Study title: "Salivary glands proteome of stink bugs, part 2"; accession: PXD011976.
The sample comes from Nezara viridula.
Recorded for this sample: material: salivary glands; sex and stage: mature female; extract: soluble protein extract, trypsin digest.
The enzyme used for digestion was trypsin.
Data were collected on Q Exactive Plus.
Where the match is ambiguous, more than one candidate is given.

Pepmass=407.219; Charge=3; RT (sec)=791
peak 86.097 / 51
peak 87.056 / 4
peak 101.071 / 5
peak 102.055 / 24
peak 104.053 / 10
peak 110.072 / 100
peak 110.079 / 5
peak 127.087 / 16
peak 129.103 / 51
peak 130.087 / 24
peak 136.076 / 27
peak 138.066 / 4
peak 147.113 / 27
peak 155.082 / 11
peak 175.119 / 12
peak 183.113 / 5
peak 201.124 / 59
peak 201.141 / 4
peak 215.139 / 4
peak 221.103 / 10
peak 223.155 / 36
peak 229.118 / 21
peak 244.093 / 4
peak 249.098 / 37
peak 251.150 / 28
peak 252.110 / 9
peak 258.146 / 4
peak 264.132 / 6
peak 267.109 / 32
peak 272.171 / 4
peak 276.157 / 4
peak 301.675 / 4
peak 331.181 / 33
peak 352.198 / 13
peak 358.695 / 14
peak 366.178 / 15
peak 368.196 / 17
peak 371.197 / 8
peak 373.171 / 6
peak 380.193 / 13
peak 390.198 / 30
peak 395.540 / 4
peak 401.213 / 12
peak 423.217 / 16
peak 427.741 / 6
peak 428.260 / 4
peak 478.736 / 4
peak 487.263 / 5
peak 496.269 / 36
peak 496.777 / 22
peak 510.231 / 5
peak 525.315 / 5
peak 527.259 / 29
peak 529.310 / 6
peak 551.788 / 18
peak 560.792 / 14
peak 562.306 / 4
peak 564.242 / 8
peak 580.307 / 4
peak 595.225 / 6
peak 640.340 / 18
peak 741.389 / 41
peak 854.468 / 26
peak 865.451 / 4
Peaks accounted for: 147.113 y1, 276.157 y2, 390.198 y3, 527.259 y4, 264.132 y4++, 640.340 y5, 741.389 y6, 371.197 y6++, 854.468 y7, 427.741 y7++, 496.269 y8++, 331.181 y8+++, 560.792 y9++, 229.118 b2, 366.178 b3, 580.307 b5, 129.103 y1-H2O, 130.087 y1-NH3, 258.146 y2-H2O, 373.171 y3-NH3, 510.231 y4-NH3, 487.263 y8-H2O++, 551.788 y9-H2O++, 201.124 a2, 401.213 p-H2O+++, 215.139 internal IT, 223.155 internal HI-CO, 244.093 internal NE, 249.098 internal EH-H2O, 251.150 internal HI, 252.110 internal HN, 267.109 internal EH, 352.198 internal HIT, 380.193 internal EHI, 86.097 L/I immonium, 87.056 N immonium, 102.055 E immonium, 110.072 H immonium
ID: VEHITLHNEK
Certainty: very high, 99%
Alternatives: none in contention
Molecular formula: C53H86N16O17
Explained intensity: 79%
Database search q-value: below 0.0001
Measured neutral mass: 1218.635 Da